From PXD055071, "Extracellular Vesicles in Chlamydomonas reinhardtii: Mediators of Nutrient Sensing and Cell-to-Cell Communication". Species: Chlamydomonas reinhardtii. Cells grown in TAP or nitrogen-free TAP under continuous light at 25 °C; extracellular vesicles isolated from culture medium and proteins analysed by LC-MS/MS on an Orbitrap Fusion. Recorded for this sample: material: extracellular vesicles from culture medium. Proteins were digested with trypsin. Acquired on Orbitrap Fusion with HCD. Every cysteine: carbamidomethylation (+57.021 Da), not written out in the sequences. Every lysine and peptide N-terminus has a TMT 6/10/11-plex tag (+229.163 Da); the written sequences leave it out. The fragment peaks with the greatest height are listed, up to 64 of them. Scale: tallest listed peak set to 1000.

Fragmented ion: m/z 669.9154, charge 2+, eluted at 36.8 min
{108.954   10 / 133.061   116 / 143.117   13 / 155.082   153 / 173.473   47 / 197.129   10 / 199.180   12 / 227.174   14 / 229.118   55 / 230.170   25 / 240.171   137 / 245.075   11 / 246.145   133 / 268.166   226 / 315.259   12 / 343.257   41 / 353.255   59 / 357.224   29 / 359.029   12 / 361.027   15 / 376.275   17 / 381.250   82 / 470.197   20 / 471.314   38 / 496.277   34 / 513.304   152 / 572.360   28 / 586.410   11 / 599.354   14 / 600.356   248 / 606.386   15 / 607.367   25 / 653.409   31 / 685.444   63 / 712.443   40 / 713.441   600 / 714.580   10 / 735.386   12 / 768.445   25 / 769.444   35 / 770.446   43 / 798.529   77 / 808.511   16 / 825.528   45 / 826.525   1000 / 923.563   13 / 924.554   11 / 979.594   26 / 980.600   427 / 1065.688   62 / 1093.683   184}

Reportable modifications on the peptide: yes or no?
Modifications to report: none.

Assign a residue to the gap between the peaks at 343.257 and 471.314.
The two peaks differ by 128.057; this matches glutamine (Q), residue mass 128.059.

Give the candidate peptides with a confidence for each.
IQELLPGILN
ID confidence: very high

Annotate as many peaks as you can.
133.061  y1+
155.082  internal PG
199.180  internal LL-CO
227.174  internal LL
229.118  y2-NH3+
230.170  cleaved tag
246.145  y2+
268.166  internal LPG
315.259  a1+
343.257  b1+
381.250  internal LLPG
471.314  b2+
496.277  y5-NH3+
513.304  y5+
572.360  a3+
600.356  b3+
685.444  a4+
713.441  b4+
798.529  a5+
808.511  b5-H2O+
826.525  b5+
980.600  b7+
1065.688  a8+
1093.683  b8+

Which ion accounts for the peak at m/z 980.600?
The identity of the m/z 980.600 peak is b7+: the first 7 residues (IQELLPG), charge 1+.

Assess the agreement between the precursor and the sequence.
From the calculated m/z, 669.9133, an error of +3.1 ppm follows.

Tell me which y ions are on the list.
y1, y2 and y5.